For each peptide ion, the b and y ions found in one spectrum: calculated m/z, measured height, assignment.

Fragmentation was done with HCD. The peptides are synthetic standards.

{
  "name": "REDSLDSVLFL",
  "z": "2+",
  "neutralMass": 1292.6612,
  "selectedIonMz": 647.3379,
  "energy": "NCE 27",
  "mass": [132.102, 279.170, 286.151, 301.151, 358.664, 392.254, 401.178, 402.180, 451.714, 488.210, 491.323, 508.256, 578.355, 581.791, 601.294, 716.321, 803.353, 902.421, 1015.505, 1162.574],
  "int": [0.028, 0.559, 0.002, 0.001, 0.004, 0.042, 0.012, 0.046, 0.150, 0.005, 0.003, 0.135, 0.001, 0.022, 0.019, 0.068, 0.151, 0.657, 1.000, 0.066],
  "ann": ["y1", "y2", "b2", "b5^2", "b6^2", "y3", "b3", "b7^2", "b8^2", "b4", "y4", "b9^2", "y5", "b10^2", "b5", "b6", "b7", "b8", "b9", "b10"]
}

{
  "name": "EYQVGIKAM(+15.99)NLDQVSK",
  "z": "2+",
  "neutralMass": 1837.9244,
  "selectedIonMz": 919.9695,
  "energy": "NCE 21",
  "mass": [234.145, 421.172, 461.272, 520.240, 576.299, 577.262, 660.353, 690.346, 709.887, 773.917, 803.401, 803.426, 846.917, 855.448, 1021.498, 1149.593, 1319.699, 1378.667, 1418.767, 1605.794, 1692.826],
  "int": [0.782, 0.727, 0.654, 0.409, 0.335, 0.310, 0.437, 0.839, 0.577, 0.716, 0.769, 0.769, 0.344, 0.880, 1.000, 0.816, 0.796, 0.713, 0.360, 0.597, 0.298],
  "ann": ["y2", "b3", "y4", "b4", "y5", "b5", "y12^2", "b6", "y13^2", "y14^2", "b14^2", "y7", "b15^2", "y15^2", "y9", "y10", "y12", "b12", "y13", "b14", "b15"]
}

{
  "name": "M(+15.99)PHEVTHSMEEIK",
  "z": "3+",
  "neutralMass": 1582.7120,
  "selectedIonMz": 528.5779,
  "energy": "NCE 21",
  "mass": [147.113, 245.095, 260.197, 424.690, 437.210, 468.206, 598.247, 601.790, 649.323, 662.768, 670.319, 711.313, 718.846, 719.310, 736.355],
  "int": [0.053, 0.310, 0.372, 0.157, 0.054, 0.089, 0.031, 0.049, 0.040, 0.762, 1.000, 0.030, 0.096, 0.099, 0.143],
  "ann": ["y1", "b2", "y2", "b7^2", "y7^2", "b8^2", "b10^2", "y10^2", "y5", "b11^2", "y11^2", "b6", "y12^2", "b12^2", "y6"]
}

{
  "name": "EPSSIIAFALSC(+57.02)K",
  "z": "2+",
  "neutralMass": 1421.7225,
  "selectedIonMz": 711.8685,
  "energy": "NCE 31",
  "mass": [147.113, 227.103, 307.143, 314.135, 394.175, 401.167, 455.247, 507.260, 514.251, 578.297, 627.335, 647.347, 698.372, 725.365, 796.402, 909.486, 916.477, 1022.570, 1109.602, 1196.634],
  "int": [0.044, 0.030, 0.171, 0.005, 0.366, 0.023, 0.005, 0.196, 0.033, 0.290, 0.014, 0.021, 0.014, 0.392, 0.891, 1.000, 0.005, 0.143, 0.075, 0.114],
  "ann": ["y1", "b2", "y2", "b3", "y3", "b4", "y8^2", "y4", "b5", "y5", "b6", "y12^2", "b7", "y6", "y7", "y8", "b9", "y9", "y10", "y11"]
}

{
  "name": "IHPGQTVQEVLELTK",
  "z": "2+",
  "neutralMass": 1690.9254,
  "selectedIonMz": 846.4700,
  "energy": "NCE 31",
  "mass": [147.113, 248.160, 251.150, 348.203, 361.245, 490.287, 495.754, 533.283, 545.288, 601.830, 603.371, 644.361, 666.351, 702.440, 721.398, 733.399, 773.417, 789.928, 831.482, 861.458, 959.541, 990.500, 1058.609, 1089.569, 1159.657, 1202.653, 1287.715, 1331.695, 1344.737, 1441.790, 1444.779],
  "int": [0.077, 0.100, 1.000, 0.017, 0.063, 0.056, 0.011, 0.011, 0.058, 0.018, 0.051, 0.008, 0.048, 0.052, 0.896, 0.010, 0.010, 0.195, 0.051, 0.008, 0.108, 0.029, 0.073, 0.035, 0.081, 0.031, 0.022, 0.036, 0.095, 0.970, 0.026],
  "ann": ["y1", "y2", "b2", "b3", "y3", "y4", "b9^2", "b5", "b10^2", "b11^2", "y5", "y11^2", "b12^2", "y6", "y13^2", "b7", "b14^2", "y14^2", "y7", "b8", "y8", "b9", "y9", "b10", "y10", "b11", "y11", "b12", "y12", "y13", "b13"]
}

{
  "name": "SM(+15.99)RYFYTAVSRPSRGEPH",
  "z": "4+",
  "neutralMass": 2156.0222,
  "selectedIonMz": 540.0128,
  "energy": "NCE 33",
  "mass": [156.077, 235.075, 253.130, 277.623, 351.157, 374.532, 390.193, 391.176, 398.211, 431.893, 432.689, 439.194, 468.244, 483.213, 486.248, 511.760, 535.271, 554.239, 561.294, 573.619, 596.813, 635.641, 641.659, 647.337, 667.992, 690.671, 701.308, 728.868, 779.379, 802.402, 864.371],
  "int": [0.592, 0.010, 0.339, 0.020, 0.043, 0.019, 0.020, 0.043, 0.078, 0.123, 0.014, 0.010, 0.011, 0.033, 0.058, 0.116, 0.011, 0.108, 0.287, 0.020, 0.691, 0.178, 0.044, 1.000, 0.084, 0.016, 0.230, 0.260, 0.042, 0.058, 0.052],
  "ann": ["y1", "b2", "y2", "b4^2", "b5^2", "y10^3", "y7^2", "b3", "y11^3", "y12^3", "b6^2", "y4", "y8^2", "b7^2", "y13^3", "y9^2", "y14^3", "b4", "y10^2", "b14^3", "y11^2", "b16^3", "y16^3", "y12^2", "b17^3", "y17^3", "b5", "y13^2", "y7", "y14^2", "b6"]
}

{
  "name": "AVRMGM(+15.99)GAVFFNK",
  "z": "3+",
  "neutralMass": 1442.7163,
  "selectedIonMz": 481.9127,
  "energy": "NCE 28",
  "mass": [147.113, 171.113, 258.142, 261.156, 278.150, 327.214, 327.684, 331.659, 360.170, 395.689, 408.224, 445.223, 458.254, 515.276, 555.293, 637.313, 654.361, 662.311, 686.847, 719.333, 725.398, 782.420, 790.370, 889.438, 1036.507],
  "int": [0.124, 0.074, 0.020, 0.345, 0.110, 0.058, 0.073, 0.086, 0.340, 0.262, 0.465, 0.011, 0.040, 0.200, 1.000, 0.431, 0.941, 0.102, 0.083, 0.652, 0.091, 0.265, 0.478, 0.127, 0.018],
  "ann": ["y1", "b2", "b5^2", "y2", "y4^2", "b3", "y5^2", "b6^2", "b7^2", "b8^2", "y3", "b9^2", "b4", "b5", "y4", "y11^2", "y5", "b6", "y12^2", "b7", "y6", "y7", "b8", "b9", "b10"]
}

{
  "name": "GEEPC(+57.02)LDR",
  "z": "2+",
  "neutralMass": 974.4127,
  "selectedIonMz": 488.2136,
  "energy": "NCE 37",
  "mass": [175.119, 187.071, 282.134, 290.146, 316.114, 330.660, 403.230, 563.261, 660.313, 789.356],
  "int": [0.338, 0.461, 0.022, 0.148, 0.016, 0.286, 0.192, 0.403, 1.000, 0.123],
  "ann": ["y1", "b2", "y4^2", "y2", "b3", "y5^2", "y3", "y4", "y5", "y6"]
}

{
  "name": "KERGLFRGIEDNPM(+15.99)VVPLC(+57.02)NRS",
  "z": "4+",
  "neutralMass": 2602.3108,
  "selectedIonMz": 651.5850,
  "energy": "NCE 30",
  "mass": [106.050, 258.145, 262.151, 373.684, 423.219, 472.585, 504.935, 536.225, 553.947, 586.970, 593.838, 594.797, 649.309, 651.352, 652.344, 708.373, 746.361, 830.417, 845.430, 879.951, 929.486, 944.498],
  "int": [0.029, 0.026, 0.007, 0.158, 0.028, 0.109, 0.118, 0.032, 0.157, 0.019, 0.016, 0.026, 0.035, 1.000, 0.728, 0.861, 0.979, 0.320, 0.068, 0.189, 0.042, 0.033],
  "ann": ["y1", "b2", "y2", "y6^2", "y7^2", "b12^3", "b13^3", "y4", "b14^3", "b15^3", "b10^2", "y10^2", "y5", "b11^2", "b17^3", "b12^2", "y6", "b14^2", "y7", "b15^2", "b16^2", "y8"]
}

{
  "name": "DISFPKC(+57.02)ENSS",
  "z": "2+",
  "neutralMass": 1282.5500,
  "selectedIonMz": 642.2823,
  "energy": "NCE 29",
  "mass": [106.050, 193.082, 229.118, 307.125, 316.150, 411.177, 463.219, 484.711, 489.223, 528.227, 546.245, 560.271, 589.761, 596.198, 724.293, 821.346, 848.397, 968.414, 977.440, 1055.446, 1091.483, 1178.515],
  "int": [0.106, 0.309, 0.719, 0.032, 0.471, 0.139, 0.064, 0.037, 0.010, 0.012, 0.016, 0.010, 0.088, 0.051, 0.053, 1.000, 0.039, 0.133, 0.096, 0.286, 0.108, 0.010],
  "ann": ["y1", "y2", "b2", "y3", "b3", "y7^2", "b4", "y8^2", "b8^2", "y9^2", "b9^2", "b5", "b10^2", "y5", "y6", "y7", "b7", "y8", "b8", "y9", "b9", "b10"]
}